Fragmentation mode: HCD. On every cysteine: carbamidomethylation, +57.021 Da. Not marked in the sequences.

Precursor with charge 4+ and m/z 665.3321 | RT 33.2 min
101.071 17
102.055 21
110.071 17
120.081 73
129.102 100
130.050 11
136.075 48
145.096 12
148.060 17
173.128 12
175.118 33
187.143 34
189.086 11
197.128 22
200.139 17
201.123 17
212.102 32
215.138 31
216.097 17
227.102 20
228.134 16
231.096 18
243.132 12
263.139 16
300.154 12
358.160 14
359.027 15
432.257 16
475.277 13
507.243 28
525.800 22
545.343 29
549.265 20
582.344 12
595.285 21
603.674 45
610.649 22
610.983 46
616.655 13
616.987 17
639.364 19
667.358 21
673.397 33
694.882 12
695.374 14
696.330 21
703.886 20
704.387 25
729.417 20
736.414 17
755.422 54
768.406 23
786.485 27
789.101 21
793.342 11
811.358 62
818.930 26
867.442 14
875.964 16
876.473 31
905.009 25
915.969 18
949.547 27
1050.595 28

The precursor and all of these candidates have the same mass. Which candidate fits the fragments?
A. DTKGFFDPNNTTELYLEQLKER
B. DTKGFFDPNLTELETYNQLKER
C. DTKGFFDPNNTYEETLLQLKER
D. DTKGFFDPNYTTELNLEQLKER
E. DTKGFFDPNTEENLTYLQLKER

E

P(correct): 99%
Assigned peaks:
175.118 y1
432.257 y3
545.343 y4
673.397 y5
786.485 y6
949.547 y7
475.277 y7++
1050.595 y8
525.800 y8++
582.344 y9++
639.364 y10++
703.886 y11++
768.406 y12++
818.930 y13++
616.655 y15+++
549.265 b5
696.330 b6
811.358 b7
694.882 y11-H2O++
695.374 y11-NH3++
867.442 y14-NH3++
915.969 y15-NH3++
793.342 b7-H2O
189.086 a2
187.143 int LT-CO
197.128 int LT-H2O
200.139 int NL-CO
212.102 int PN
215.138 int LT
216.097 int NT
228.134 int NL
231.096 int TE
101.071 imm. Q
102.055 imm. E
120.081 imm. F
136.075 imm. Y
616.987 y15+++ isotope
704.387 y11++ isotope